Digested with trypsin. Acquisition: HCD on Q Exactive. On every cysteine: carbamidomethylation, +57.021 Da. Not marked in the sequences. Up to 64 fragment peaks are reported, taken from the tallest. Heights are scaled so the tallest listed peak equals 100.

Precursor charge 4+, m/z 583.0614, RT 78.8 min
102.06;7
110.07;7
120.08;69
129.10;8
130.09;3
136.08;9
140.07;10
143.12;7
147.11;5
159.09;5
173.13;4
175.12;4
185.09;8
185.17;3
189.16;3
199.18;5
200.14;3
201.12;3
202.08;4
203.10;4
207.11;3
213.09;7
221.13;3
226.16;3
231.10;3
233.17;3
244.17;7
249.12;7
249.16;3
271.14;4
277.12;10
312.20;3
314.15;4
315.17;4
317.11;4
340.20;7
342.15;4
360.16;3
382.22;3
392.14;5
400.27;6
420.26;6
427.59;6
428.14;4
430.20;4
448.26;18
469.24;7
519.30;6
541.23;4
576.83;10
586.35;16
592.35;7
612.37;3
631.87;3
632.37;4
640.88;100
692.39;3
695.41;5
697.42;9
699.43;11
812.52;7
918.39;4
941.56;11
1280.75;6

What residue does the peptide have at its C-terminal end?
Lysine (K)

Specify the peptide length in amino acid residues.
It has 18 residues.

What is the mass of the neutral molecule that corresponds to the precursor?
Mass (neutral) 2328.216 Da, computed as (m/z − 1.00728) × 4.

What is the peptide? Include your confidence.
ETFEDSNLIPK(gg)EILWRPK (99%)

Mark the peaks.
147.11 -> y1, 244.17 -> y2, 400.27 -> y3, 586.35 -> y4, 699.43 -> y5, 812.52 -> y6, 941.56 -> y7, 592.35 -> y8^2, 1280.75 -> y9, 640.88 -> y9^2, 427.59 -> y9^3, 697.42 -> y10^2, 231.10 -> b2, 129.10 -> y1-H2O, 130.09 -> y1-NH3, 226.16 -> y2-H2O, 631.87 -> y9-H2O^2, 632.37 -> y9-NH3^2, 213.09 -> b2-H2O, 360.16 -> b3-H2O, 918.39 -> b8-H2O, 102.06 -> a1, 203.10 -> a2, 202.08 -> int(SN), 221.13 -> int(TF-CO), 249.12 -> int(TF), 277.12 -> int(FE), 312.20 -> int(PK(gg)-CO), 315.17 -> int(SNL), 317.11 -> int(DSN), 340.20 -> int(PK(gg)), 392.14 -> int(FED), 430.20 -> int(DSNL), 469.24 -> int(PK(gg)E), 695.41 -> int(PK(gg)EIL), 120.08 -> imm. F, 159.09 -> imm. W

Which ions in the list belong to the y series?
y1, y2, y3, y4, y5, y6, y7, y8, y9 and y10.

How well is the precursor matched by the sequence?
The deviation from the calculated m/z of 583.0601 is +2.2 ppm.

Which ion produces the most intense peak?
The signal at m/z 640.88 corresponds to y9^2, namely the last 9 residues (PKEILWRPK), charge 2+.